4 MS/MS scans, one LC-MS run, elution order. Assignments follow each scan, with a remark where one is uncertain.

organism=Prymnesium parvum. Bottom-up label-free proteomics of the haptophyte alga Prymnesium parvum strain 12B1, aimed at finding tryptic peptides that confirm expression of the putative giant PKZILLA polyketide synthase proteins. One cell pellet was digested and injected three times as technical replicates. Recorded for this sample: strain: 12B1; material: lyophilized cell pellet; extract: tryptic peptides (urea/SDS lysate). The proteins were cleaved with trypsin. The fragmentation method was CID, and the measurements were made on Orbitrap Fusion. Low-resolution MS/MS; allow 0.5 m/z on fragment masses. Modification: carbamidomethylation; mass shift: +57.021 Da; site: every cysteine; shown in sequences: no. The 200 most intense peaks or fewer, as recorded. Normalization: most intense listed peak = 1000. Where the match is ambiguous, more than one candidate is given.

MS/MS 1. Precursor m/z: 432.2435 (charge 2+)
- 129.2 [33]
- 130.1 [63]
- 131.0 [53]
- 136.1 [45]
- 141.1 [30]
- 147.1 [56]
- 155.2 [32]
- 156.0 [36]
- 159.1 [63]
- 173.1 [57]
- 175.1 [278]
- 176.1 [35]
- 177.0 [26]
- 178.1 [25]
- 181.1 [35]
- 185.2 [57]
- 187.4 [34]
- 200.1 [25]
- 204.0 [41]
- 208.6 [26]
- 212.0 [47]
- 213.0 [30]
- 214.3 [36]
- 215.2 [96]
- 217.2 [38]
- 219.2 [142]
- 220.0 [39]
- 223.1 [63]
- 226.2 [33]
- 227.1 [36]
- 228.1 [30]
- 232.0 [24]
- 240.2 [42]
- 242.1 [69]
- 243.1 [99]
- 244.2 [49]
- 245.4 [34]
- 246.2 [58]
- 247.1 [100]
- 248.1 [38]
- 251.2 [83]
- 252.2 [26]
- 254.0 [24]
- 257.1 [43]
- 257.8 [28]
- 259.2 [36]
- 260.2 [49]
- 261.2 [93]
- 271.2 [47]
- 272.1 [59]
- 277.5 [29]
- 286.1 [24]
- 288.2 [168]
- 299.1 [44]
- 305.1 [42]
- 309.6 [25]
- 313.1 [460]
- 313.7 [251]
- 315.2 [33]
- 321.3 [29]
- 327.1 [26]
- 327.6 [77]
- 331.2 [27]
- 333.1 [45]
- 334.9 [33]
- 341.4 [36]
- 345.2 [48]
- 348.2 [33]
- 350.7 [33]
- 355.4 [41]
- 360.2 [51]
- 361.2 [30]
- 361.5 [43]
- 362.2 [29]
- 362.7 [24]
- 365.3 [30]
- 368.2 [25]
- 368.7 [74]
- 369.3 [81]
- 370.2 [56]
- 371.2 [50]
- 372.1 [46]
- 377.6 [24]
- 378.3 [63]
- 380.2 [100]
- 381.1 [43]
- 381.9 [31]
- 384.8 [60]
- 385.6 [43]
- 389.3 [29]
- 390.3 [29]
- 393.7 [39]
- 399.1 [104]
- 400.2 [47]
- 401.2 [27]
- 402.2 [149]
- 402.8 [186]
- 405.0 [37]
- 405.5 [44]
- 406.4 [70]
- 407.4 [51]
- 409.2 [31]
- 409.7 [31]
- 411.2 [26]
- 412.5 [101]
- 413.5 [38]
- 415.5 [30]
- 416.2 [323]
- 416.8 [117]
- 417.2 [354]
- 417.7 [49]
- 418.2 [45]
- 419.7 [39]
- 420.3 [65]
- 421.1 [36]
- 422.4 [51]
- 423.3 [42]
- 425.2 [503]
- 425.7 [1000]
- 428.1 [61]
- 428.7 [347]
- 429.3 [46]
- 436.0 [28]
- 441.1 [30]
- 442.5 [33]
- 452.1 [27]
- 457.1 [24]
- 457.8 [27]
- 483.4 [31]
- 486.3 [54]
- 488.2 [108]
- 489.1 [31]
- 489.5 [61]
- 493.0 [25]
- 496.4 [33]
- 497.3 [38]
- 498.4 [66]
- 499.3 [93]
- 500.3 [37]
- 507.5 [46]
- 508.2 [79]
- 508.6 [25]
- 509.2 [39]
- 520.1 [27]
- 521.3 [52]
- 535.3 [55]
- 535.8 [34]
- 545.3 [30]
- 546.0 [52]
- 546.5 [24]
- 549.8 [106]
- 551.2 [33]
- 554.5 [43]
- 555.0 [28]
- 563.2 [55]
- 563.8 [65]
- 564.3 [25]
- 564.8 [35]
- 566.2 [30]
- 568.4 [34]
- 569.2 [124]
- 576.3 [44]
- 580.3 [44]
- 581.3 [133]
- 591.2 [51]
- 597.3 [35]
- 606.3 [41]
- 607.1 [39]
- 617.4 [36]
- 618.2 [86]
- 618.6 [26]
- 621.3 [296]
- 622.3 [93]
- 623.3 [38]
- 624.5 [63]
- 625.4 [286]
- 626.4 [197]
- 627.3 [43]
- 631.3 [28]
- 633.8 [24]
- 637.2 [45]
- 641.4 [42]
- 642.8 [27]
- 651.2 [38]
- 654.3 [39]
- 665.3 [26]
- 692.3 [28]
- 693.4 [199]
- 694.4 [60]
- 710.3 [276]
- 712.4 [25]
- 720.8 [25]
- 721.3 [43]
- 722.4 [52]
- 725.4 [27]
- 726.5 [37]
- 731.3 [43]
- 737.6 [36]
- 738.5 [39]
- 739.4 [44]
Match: unknown

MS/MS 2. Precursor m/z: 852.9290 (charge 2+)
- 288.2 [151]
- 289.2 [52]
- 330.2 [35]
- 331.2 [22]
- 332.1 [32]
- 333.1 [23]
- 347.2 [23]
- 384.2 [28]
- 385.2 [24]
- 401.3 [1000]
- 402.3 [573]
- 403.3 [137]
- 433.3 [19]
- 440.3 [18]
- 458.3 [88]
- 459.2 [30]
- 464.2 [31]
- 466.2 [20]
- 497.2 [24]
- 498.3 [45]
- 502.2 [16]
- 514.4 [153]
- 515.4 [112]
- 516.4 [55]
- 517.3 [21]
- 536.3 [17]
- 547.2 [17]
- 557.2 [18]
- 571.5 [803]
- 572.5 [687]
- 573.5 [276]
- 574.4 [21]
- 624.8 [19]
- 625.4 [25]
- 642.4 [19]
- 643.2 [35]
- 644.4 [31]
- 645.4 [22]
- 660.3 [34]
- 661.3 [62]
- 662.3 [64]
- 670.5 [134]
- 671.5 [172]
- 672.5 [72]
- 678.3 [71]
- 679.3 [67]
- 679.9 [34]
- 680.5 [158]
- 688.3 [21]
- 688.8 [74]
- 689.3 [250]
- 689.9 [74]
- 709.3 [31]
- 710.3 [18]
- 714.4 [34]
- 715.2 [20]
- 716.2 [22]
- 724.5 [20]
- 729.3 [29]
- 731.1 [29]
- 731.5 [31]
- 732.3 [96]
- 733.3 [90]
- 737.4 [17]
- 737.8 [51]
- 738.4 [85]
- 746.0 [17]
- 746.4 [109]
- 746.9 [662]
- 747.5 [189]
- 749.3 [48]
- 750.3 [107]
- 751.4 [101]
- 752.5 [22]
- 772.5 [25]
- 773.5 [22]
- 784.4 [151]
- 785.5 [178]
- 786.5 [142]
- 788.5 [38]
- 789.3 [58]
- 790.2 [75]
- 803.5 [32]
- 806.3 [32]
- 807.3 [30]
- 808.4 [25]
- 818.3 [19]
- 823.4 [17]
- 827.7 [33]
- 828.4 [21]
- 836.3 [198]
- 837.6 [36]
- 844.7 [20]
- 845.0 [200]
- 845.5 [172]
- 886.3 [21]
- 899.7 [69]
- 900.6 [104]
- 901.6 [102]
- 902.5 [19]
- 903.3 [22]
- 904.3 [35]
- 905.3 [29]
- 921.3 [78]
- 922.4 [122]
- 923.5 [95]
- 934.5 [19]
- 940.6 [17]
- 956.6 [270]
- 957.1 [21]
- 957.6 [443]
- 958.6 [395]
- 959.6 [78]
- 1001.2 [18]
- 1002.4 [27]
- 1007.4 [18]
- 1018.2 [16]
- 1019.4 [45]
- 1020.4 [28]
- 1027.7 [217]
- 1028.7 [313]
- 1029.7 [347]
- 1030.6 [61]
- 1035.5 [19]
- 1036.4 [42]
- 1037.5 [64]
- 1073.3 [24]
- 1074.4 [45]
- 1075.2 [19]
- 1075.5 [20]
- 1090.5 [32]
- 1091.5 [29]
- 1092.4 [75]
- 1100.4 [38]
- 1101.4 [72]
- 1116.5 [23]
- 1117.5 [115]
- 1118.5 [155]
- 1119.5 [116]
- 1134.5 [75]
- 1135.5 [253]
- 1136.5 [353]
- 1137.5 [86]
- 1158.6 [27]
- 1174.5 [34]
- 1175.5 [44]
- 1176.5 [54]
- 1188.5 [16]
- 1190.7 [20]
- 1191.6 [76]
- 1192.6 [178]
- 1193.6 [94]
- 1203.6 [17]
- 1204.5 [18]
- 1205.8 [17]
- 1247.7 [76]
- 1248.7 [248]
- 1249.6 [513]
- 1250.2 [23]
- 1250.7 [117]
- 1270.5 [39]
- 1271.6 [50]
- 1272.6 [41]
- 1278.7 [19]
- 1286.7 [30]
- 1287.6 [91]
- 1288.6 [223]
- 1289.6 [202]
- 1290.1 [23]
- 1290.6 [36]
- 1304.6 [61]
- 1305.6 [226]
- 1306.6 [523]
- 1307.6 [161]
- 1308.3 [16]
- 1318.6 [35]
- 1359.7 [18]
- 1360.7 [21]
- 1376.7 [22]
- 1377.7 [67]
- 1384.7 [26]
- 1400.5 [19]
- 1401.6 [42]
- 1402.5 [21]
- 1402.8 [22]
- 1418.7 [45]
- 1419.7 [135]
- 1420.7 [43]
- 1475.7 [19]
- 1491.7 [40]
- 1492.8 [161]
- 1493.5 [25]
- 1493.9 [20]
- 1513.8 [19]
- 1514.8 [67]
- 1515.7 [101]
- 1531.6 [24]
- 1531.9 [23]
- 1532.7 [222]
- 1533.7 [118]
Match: none found

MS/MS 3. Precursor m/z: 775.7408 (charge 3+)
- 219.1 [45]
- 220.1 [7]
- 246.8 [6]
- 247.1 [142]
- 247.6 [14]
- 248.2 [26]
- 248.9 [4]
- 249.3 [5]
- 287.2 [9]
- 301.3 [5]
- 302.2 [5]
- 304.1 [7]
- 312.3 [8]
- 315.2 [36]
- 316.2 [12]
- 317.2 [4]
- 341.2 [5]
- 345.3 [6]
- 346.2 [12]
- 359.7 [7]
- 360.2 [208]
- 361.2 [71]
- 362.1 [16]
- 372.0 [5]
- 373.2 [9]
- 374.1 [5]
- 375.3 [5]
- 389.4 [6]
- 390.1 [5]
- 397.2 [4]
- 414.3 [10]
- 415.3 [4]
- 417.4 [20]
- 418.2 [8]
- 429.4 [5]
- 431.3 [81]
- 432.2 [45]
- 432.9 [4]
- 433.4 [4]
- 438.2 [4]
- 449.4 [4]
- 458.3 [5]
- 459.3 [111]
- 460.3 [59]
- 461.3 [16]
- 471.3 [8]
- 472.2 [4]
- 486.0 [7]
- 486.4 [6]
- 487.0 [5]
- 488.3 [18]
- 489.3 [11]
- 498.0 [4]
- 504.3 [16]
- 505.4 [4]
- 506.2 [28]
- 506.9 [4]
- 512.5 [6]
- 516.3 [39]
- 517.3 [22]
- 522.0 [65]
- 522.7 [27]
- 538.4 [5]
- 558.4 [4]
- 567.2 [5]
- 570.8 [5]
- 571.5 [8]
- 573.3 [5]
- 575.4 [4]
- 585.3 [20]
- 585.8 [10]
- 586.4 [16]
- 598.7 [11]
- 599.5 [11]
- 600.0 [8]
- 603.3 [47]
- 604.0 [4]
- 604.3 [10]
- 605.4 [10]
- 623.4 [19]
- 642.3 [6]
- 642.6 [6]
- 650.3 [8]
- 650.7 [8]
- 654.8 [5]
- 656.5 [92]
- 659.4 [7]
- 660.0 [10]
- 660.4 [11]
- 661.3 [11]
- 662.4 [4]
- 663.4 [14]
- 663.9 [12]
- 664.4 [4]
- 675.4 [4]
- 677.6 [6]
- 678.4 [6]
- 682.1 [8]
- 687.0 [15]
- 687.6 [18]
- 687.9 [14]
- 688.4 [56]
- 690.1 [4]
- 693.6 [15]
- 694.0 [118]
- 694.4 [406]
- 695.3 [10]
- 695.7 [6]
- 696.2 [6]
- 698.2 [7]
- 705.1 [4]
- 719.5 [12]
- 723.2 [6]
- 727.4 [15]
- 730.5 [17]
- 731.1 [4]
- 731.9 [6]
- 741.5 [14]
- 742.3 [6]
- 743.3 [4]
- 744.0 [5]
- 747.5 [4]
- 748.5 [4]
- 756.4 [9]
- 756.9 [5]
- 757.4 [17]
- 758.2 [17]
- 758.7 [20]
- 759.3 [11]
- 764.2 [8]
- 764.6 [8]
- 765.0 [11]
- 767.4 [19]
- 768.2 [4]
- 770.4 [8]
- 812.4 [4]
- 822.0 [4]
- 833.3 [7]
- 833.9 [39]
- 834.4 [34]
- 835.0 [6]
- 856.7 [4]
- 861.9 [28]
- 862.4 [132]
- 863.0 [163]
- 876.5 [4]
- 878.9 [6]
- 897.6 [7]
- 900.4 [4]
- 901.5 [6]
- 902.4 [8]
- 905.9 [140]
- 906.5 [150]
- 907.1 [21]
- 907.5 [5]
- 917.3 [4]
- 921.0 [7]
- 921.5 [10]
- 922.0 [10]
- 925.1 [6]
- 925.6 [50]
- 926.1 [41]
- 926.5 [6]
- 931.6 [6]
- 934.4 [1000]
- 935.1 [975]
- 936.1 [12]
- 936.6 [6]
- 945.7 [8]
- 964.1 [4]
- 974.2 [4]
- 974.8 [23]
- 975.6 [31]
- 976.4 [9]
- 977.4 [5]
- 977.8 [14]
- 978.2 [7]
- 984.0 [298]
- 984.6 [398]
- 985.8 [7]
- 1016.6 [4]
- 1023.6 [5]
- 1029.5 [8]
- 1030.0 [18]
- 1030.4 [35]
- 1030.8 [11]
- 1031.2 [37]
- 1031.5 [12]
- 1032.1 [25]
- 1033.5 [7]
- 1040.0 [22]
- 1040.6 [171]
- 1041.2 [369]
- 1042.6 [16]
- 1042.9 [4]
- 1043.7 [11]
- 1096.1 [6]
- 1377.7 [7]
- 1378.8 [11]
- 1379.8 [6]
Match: unidentified

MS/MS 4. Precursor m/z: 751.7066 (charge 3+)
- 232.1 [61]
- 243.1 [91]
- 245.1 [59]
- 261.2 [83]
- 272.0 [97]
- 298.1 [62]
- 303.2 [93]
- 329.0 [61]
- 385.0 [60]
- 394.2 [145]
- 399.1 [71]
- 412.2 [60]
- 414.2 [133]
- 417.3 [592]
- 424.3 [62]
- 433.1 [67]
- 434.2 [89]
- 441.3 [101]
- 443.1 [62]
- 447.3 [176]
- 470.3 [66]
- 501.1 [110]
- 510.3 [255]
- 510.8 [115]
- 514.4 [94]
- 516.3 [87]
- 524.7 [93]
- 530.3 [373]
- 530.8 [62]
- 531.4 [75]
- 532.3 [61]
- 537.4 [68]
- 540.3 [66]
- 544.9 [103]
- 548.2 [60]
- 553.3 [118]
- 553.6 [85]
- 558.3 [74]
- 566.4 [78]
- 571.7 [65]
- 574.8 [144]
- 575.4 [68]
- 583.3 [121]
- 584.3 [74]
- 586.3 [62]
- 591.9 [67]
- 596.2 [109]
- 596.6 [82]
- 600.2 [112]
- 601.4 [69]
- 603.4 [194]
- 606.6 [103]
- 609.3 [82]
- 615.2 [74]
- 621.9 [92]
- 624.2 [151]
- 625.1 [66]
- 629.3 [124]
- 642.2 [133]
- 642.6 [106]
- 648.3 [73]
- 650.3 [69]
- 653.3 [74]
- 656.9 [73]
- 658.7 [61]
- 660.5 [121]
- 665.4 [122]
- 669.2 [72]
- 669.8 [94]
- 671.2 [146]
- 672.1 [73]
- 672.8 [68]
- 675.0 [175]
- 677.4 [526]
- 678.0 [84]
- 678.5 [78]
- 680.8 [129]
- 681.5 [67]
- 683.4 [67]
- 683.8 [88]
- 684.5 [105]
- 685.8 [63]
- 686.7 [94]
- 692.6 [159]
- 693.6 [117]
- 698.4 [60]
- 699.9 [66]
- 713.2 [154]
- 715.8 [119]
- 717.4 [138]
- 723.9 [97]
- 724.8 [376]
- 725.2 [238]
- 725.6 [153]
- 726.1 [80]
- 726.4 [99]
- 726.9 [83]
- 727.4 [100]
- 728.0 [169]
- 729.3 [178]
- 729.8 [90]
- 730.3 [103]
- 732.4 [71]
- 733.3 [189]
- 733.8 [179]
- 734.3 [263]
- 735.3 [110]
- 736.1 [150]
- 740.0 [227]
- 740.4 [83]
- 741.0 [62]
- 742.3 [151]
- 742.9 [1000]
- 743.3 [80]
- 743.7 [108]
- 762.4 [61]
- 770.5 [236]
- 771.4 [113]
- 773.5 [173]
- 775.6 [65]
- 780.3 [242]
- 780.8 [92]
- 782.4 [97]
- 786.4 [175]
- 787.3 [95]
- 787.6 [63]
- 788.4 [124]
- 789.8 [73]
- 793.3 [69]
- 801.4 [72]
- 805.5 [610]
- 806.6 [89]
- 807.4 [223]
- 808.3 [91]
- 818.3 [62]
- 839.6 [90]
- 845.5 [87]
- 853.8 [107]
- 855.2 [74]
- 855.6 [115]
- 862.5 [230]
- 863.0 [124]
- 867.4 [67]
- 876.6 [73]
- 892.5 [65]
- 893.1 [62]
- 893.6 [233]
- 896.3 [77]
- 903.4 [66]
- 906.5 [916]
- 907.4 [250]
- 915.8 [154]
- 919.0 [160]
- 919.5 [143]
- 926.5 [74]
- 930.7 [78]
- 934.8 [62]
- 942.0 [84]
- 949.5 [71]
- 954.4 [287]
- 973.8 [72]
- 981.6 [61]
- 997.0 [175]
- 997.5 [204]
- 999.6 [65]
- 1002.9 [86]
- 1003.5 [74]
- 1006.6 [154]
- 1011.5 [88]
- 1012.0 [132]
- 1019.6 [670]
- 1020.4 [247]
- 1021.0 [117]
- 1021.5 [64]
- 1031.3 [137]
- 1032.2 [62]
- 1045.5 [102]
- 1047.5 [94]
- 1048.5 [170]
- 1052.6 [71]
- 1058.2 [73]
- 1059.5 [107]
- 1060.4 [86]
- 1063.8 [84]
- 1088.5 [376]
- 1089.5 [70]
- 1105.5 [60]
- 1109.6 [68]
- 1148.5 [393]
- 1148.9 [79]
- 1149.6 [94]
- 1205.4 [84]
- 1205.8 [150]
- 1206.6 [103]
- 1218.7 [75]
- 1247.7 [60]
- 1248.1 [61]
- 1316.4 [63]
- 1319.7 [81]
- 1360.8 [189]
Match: no reliable match